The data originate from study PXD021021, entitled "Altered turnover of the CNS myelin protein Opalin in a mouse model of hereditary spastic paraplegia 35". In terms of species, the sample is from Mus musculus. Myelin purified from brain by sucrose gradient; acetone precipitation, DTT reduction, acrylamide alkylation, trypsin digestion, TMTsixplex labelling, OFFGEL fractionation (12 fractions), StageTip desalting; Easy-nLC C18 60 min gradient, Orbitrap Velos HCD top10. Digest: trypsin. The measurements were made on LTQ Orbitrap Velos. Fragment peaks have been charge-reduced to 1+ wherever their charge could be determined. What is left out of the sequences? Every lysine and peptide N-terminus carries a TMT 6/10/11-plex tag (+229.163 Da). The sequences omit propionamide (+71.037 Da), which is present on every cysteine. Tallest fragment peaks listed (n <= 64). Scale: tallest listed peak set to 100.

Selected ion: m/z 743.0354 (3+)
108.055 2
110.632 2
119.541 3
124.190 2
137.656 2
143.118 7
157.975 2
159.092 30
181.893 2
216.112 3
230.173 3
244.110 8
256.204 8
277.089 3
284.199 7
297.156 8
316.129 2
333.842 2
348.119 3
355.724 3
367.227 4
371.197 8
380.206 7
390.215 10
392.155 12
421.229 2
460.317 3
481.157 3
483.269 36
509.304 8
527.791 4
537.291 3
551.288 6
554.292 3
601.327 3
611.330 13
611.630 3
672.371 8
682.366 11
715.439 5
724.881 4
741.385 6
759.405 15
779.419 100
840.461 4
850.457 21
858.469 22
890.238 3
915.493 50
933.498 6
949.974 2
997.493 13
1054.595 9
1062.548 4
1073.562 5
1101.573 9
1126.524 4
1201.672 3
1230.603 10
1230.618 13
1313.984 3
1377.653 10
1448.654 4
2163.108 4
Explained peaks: y5 at 483.269, y7 +GA at 611.330, y8 +A at 682.366, y9 +P at 779.419, y9^2+ at 390.215, y10 +A at 850.457, y11 +M[Oxidation] at 997.493, y12 +E at 1126.524, b1 +H at 367.227, b3 +AA at 509.304, b4 +Y at 672.371, b5 +S at 759.405, b5^2+ at 380.206, b6 +V at 858.469, b7 +G at 915.493, b8 +W at 1101.573, b8^2+ at 551.288, b9 +E at 1230.603, b10 +M[Oxidation] at 1377.653, b17^2+ at 949.974, y11-CH4SO at 933.498, b5-H2O at 741.385, b5-H2O^2+ at 371.197, b6-H2O at 840.461, internal-GW-CO at 216.112, internal-GW at 244.110, internal-EM[Oxidation] at 277.089, internal-APAG at 297.156, internal-WE at 316.129, imm(W) at 159.092, intact tag at 230.173
ID: HAAYSVGWEM[Oxidation]APAGAPGPGR (prob. 99%)
Mods: oxidation on M10 | Formula: C96[13C]4H148N27[15N]O28S | Error: +0.0 ppm | Share of listed intensity explained: 76% | From protein: Immunoglobulin superfamily member 8 (Igsf8, Q8R366) | Order taken from the database: G14-A15, P16-G17, P18-R20